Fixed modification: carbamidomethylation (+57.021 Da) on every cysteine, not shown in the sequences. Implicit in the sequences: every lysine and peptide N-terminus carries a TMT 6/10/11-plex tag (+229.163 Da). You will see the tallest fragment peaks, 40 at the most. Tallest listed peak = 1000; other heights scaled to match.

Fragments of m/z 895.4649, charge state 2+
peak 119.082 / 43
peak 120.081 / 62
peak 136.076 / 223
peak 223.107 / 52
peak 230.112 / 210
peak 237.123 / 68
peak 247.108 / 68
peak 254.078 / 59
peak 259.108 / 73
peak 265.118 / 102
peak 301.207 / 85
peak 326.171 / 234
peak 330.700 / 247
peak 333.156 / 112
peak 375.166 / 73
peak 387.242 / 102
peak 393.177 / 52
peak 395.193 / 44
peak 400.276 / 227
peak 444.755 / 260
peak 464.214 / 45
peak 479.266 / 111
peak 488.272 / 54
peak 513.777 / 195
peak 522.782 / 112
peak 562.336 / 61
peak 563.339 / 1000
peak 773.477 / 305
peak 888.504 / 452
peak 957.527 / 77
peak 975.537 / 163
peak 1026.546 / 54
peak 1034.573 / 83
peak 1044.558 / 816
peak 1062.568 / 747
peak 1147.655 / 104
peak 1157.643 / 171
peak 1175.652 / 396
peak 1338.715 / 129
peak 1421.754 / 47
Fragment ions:
120.081: imm(F)
136.076: imm(Y)
223.107: y2
230.112: internal TQ
237.123: internal YT-CO
247.108: internal YT-H2O
265.118: internal YT
301.207: b1
326.171: internal PLD
333.156: y3-H2O
375.166: internal YTQ-H2O
393.177: internal YTQ
400.276: b2
563.339: b3
773.477: b5
888.504: b6
957.527: b7-H2O
975.537: b7
1034.573: a8
1044.558: b8-H2O
1062.568: b8
1147.655: a9
1157.643: b9-H2O
1175.652: b9
1338.715: b10
1421.754: b11-H2O
Rank 1: AVYPLDSSIYTQFG, 99%
Precursor error: +0.9 ppm
Matched intensity: 81%
Protein: Uncharacterized protein (CHLRE_02g077850v5, A0A2K3E0A7)
Protein positions: 766-779
Residues the ladder does not order: P4-L5, T11-Q12, F13-G14

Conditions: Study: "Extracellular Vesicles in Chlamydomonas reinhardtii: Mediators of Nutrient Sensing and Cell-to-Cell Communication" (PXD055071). Sample organism: Chlamydomonas reinhardtii. Experimental condition: material: extracellular vesicles from culture medium. Proteins were proteolysed with trypsin. Mass spectrometer Orbitrap Fusion, fragmentation HCD.